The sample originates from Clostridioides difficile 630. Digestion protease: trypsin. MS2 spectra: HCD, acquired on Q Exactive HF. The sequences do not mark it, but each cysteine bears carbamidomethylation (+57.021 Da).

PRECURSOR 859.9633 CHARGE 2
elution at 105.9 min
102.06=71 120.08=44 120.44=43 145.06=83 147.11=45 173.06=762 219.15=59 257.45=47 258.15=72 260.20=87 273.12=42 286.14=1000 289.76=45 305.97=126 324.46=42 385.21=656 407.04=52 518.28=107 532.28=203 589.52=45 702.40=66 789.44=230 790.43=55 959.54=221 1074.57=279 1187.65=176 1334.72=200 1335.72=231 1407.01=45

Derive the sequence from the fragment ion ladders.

The precursor at m/z 859.9633, charge 2+, has a neutral mass of 1717.912 Da.

Reading from the C-terminal end, the y series starts at water plus a proton (19.018):
y1 147.11: +128.09 = K
y2 260.20: +113.09 = L/I
y4 518.28: +258.08 = maybe E + E
y6 702.40: +184.12 = perhaps A + L/I (order unknown)
y7 789.44: +87.04 = S
y9 959.54: +170.10 = perhaps A + V, or G + L/I (order unknown)
y10 1074.57: +115.03 = D
y11 1187.65: +113.08 = L/I
y12 1334.72: +147.07 = F
Spacing between the final y ion and MH+: 384.20 = an open gap

The b series goes from the N-terminus, and its starting value is a proton (1.007):
b? 173.06: +172.05 = perhaps D + G (order unknown)
b? 286.14: +113.08 = L/I
b? 385.21: +99.07 = V
b? 532.28: +147.07 = F

What the steps support is <172.05>LVFLD<170.10>S<184.12><258.08>LK; they leave the rest open. L stands for leucine or isoleucine, which have the same mass.

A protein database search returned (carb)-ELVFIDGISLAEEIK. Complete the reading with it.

172.05: (carb)-E, 172.048 by calculation
170.10: GI, 170.106 by calculation
184.12: LA, 184.121 by calculation
258.08: EE, 258.085 by calculation
The peptide's calculated mass is 1717.914 Da.

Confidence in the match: 90%
Fragment annotation: 102.06 = imm E, 120.08 = imm F, 145.06 = a1, 147.11 = y1, 173.06 = b1, 258.15 = a2, 260.20 = y2, 286.14 = b2, 385.21 = b3, 518.28 = y4, 532.28 = b4, 702.40 = y6, 789.44 = y7, 959.54 = y9, 1074.57 = y10, 1187.65 = y11, 1334.72 = y12, 1335.72 = y12 iso1